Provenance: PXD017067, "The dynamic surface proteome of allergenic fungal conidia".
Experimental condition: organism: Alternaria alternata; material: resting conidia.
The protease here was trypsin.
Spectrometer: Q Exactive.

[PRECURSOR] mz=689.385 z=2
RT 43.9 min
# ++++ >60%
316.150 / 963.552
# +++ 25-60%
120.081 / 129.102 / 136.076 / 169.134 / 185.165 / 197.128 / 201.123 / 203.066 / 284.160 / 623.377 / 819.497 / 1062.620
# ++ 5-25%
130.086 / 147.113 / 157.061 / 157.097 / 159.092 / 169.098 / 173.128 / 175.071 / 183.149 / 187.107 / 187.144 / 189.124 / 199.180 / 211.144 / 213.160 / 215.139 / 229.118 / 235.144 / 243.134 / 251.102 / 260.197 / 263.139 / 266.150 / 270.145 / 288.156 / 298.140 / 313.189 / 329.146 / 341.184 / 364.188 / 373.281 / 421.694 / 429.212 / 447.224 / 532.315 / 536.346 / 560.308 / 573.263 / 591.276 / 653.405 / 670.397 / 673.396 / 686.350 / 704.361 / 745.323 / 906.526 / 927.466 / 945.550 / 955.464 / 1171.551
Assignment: SDIVGSPVSYLLK (0.99)
Chemical formula: C63H104N14O20
Calculated monoisotopic mass: 1376.7551 Da
Matched intensity: 50%
Bond coverage: 10 of 12
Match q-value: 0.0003
Measured neutral mass: 1376.755 Da
Assignments:
y1-H2O+: 129.102
y1-NH3+: 130.086
Y immonium: 136.076
y1+: 147.113
a2+: 175.071
b2+: 203.066
y2+: 260.197
internal SPV-H2O: 266.150
internal SPV: 284.160
a3+: 288.156
b3-H2O+: 298.140
b3+: 316.150
internal VGSP: 341.184
internal SYL: 364.188
y3+: 373.281
internal PVSY: 447.224
y4+: 536.346
internal PVSYL: 560.308
y5+: 623.377
internal PVSYLL: 673.396
y7+: 819.497
y8+: 906.526
y9+: 963.552
y10+: 1062.620